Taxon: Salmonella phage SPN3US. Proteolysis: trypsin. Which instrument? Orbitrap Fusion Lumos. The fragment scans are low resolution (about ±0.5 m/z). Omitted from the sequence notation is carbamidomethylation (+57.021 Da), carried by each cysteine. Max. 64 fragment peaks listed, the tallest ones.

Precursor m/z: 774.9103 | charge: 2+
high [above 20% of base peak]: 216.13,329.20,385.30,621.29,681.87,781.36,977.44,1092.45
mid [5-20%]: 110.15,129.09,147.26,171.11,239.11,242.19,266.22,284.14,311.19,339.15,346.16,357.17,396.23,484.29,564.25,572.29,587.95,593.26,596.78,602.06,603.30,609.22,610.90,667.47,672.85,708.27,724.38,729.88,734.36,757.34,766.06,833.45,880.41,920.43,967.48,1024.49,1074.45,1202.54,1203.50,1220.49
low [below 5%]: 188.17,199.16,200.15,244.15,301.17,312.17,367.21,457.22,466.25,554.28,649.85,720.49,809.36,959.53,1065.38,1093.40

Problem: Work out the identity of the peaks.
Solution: 147.26 is y1 +K; 284.14 is y2 +H; 385.30 is y3 +T; 484.29 is y4 +V; 621.29 is y5 +H; 734.36 is y6 +L; 833.45 is y7 +V; 920.43 is y8 +S; 977.44 is y9 +G; 1092.45 is y10 +D; 1220.49 is y11 +Q; 610.90 is y11^2; 667.47 is y12^2 +I; 724.38 is y13^2 +N; 216.13 is b2 +TN; 329.20 is b3 +I; 457.22 is b4 +Q; 572.29 is b5 +D; 1065.38 is b10; 129.09 is y1-H2O; 266.22 is y2-H2O; 367.21 is y3-H2O; 466.25 is y4-H2O; 959.53 is y9-H2O; 1074.45 is y10-H2O; 1202.54 is y11-H2O; 1203.50 is y11-NH3; 602.06 is y11-H2O^2; 199.16 is b2-NH3; 311.19 is b3-H2O; 554.28 is b5-H2O; 188.17 is a2; 301.17 is a3; 766.06 is precursor-H2O^2; 110.15 is imm H; 1093.40 is y10 13C

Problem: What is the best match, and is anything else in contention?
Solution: TNIQDGSVLHVTHK
Confidence: high, 99%